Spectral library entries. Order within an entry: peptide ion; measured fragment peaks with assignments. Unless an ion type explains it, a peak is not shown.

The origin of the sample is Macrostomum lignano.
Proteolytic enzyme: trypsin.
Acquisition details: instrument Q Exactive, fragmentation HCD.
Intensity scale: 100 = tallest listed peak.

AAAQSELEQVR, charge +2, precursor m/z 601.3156
101.072 [21.3] [imm(Q)]
102.056 [4.5] [imm(E)]
115.087 [38.1] [a2]
143.082 [57.5] [b2]
158.093 [5.6] [y1-NH3]
175.119 [39.2] [y1]
198.088 [3.2] [internal QS-H2O]
199.071 [3.4] [internal SE-H2O]
200.103 [35.9] [internal AQ]
214.119 [18.2] [b3]
215.139 [4.5] [internal EL-CO]
216.098 [3.9] [internal QS]
217.082 [3.9] [internal SE]
243.134 [3.3] [internal EL]
258.109 [2.7] [internal EQ]
271.140 [5.0] [internal AAQ]
274.188 [8.1] [y2]
287.135 [2.8] [internal AQS]
342.178 [4.4] [b4]
402.246 [19.2] [y3]
485.752 [16.0] [y8-H2O²⁺]
531.289 [29.9] [y4]
644.373 [35.1] [y5]
755.405 [4.2] [y6-H2O]
773.416 [27.7] [y6]
842.436 [4.0] [y7-H2O]
860.449 [100.0] [y7]
970.497 [4.5] [y8-H2O]
971.480 [16.0] [y8-NH3]
988.508 [17.4] [y8]
1059.544 [14.5] [y9]
Probability: 0.99

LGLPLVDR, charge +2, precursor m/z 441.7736
112.087 [4.7] [imm(R-NH3)]
143.118 [18.4] [a2]
158.092 [6.8] [y1-NH3]
171.113 [23.5] [b2]
175.119 [47.6] [y1]
284.197 [5.4] [b3]
300.179 [36.5] [y5²⁺]
389.214 [24.5] [y3]
502.298 [22.7] [y4]
599.350 [100.0] [y5]
769.455 [63.4] [y7]
Probability: 0.99

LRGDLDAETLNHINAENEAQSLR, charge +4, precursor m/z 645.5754
101.071 [37.5] [imm(Q)]
102.055 [100.0] [imm(E)]
110.072 [54.4] [imm(H)]
175.119 [63.1] [y1]
375.234 [49.5] [y3]
442.241 [24.1] [b4]
503.293 [77.1] [y4]
574.330 [84.5] [y5]
668.335 [35.0] [b12²⁺]
670.351 [67.3] [b6]
703.372 [20.3] [y6]
724.877 [18.0] [b13²⁺]
741.387 [29.4] [b7]
781.901 [38.3] [b14²⁺]
817.414 [54.4] [y7]
870.435 [24.0] [b8]
881.936 [20.6] [b16²⁺]
1198.601 [20.1] [b11]
Probability: 0.99

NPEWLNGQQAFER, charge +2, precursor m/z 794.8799
101.071 [10.5] [imm(Q)]
102.056 [12.4] [imm(E)]
120.081 [16.7] [imm(F)]
159.092 [42.8] [imm(W)]
175.119 [43.1] [y1]
184.108 [8.6] [a2]
195.077 [42.4] [b2-NH3]
199.108 [11.9] [internal PE-CO]
212.103 [84.4] [b2]
227.103 [28.2] [internal PE]
249.124 [3.8] [internal FE-CO]
272.175 [8.2] [internal WL-CO]
277.118 [9.1] [internal FE]
288.135 [8.0] [internal EW-CO]
298.119 [7.3] [internal EW-H2O]
300.171 [4.1] [internal WL]
304.162 [13.0] [y2]
316.130 [6.1] [internal EW]
323.135 [18.2] [b3-H2O]
324.119 [47.2] [b3-NH3]
341.146 [61.0] [b3]
413.182 [19.9] [internal PEW]
451.230 [12.3] [y3]
499.229 [9.5] [a4]
510.199 [13.6] [b4-NH3]
522.268 [17.0] [y4]
527.226 [13.1] [b4]
623.283 [8.6] [b5-NH3]
633.302 [4.2] [y5-NH3]
640.309 [6.7] [b5]
650.325 [13.4] [y5]
737.859 [4.1] [y12²⁺]
778.386 [11.0] [y6]
835.407 [50.0] [y7]
932.426 [16.9] [y8-NH3]
949.451 [100.0] [y8]
1045.506 [7.1] [y9-NH3]
1062.534 [73.3] [y9]
1248.614 [67.7] [y10]
1377.666 [14.6] [y11]
Probability: 0.99

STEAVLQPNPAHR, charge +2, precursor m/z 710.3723
101.072 [20.0] [imm(Q)]
102.056 [11.8] [imm(E)]
110.072 [19.9] [imm(H)]
143.118 [5.6] [internal AV-CO]
161.092 [6.8] [a2]
171.076 [14.6] [b2-H2O]
171.113 [7.8] [internal AV]
175.119 [29.8] [y1]
189.087 [14.9] [b2]
201.087 [14.9] [internal EA]
226.119 [5.4] [internal QP]
242.150 [6.8] [internal LQ]
300.119 [21.3] [b3-H2O]
300.154 [6.2] [internal EAV]
302.134 [6.2] [internal TEA]
312.178 [4.9] [y2]
318.129 [16.4] [b3]
371.156 [18.6] [b4-H2O]
389.167 [39.4] [b4]
460.241 [5.7] [a5]
470.225 [8.6] [b5-H2O]
480.268 [11.6] [y4]
488.236 [13.9] [b5]
674.341 [6.7] [y6-NH3]
691.364 [100.0] [y6]
802.397 [12.5] [y7-NH3]
819.423 [29.6] [y7]
915.480 [5.1] [y8-NH3]
932.507 [58.2] [y8]
1031.575 [16.5] [y9]
1102.613 [7.2] [y10]
Probability: 0.99

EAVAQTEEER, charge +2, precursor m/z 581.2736
101.072 [11.9] [imm(Q)]
102.056 [12.9] [a1]
143.118 [15.4] [internal AV-CO]
158.093 [9.1] [y1-NH3]
171.113 [14.5] [internal AV]
173.092 [40.9] [a2]
175.119 [42.5] [y1]
183.077 [37.4] [b2-H2O]
200.103 [18.0] [internal AQ]
201.087 [84.0] [b2]
282.145 [45.2] [b3-H2O]
300.156 [17.6] [b3]
304.161 [26.8] [y2]
353.182 [11.9] [b4-H2O]
370.209 [3.5] [internal AVAQ]
387.175 [12.9] [y6-H2O²⁺]
422.693 [4.0] [y7-H2O²⁺]
433.204 [12.4] [y3]
544.238 [3.8] [y4-H2O]
562.248 [22.2] [y4]
663.296 [85.2] [y5]
773.344 [13.4] [y6-H2O]
774.330 [13.5] [y6-NH3]
791.355 [40.7] [y6]
844.376 [4.7] [y7-H2O]
845.364 [3.1] [y7-NH3]
862.392 [100.0] [y7]
961.461 [30.3] [y8]
Probability: 0.99